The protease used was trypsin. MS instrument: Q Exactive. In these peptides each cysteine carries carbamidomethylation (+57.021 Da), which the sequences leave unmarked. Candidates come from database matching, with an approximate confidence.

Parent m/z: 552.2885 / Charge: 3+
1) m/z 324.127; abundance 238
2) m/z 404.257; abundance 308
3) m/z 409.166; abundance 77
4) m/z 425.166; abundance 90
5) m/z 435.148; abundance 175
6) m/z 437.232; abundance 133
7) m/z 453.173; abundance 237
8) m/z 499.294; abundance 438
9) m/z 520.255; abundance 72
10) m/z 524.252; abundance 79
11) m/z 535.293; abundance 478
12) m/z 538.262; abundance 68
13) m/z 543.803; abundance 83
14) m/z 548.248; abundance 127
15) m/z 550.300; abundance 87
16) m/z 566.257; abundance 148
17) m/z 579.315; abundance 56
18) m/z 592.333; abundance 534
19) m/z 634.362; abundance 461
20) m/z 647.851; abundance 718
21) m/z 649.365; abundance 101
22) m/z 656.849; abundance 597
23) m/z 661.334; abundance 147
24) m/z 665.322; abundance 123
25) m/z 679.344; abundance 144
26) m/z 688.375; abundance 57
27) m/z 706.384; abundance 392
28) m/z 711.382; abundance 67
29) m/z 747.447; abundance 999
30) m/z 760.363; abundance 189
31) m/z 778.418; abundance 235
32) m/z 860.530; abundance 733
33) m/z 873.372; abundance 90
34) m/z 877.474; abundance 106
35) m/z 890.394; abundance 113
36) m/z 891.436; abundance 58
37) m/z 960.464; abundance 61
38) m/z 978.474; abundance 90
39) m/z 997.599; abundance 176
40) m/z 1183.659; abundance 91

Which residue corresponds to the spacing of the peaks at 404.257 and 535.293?
The two peaks differ by 131.036; this matches methionine (M), residue mass 131.040.

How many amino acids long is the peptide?
The peptide has 15 residues.

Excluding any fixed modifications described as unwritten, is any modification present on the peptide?
No.

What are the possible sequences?
ENVEDAHILVMSLGK
Confidence: 99%

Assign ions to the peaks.
404.26 -> y4, 453.17 -> internal EDAH, 499.29 -> y9^2, 535.29 -> y5, 592.33 -> y11^2, 634.36 -> y6, 647.85 -> y12-H2O^2, 656.85 -> y12^2, 706.38 -> y13^2, 747.45 -> y7, 860.53 -> y8, 890.39 -> b8-H2O, 997.60 -> y9, 1183.66 -> y11

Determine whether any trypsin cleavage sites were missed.
Zero.

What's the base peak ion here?
It is y7 at m/z 747.447: the last 7 residues (LVMSLGK), charge 1+.

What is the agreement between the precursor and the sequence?
Error in ppm: +2.5 (calculated m/z 552.2871).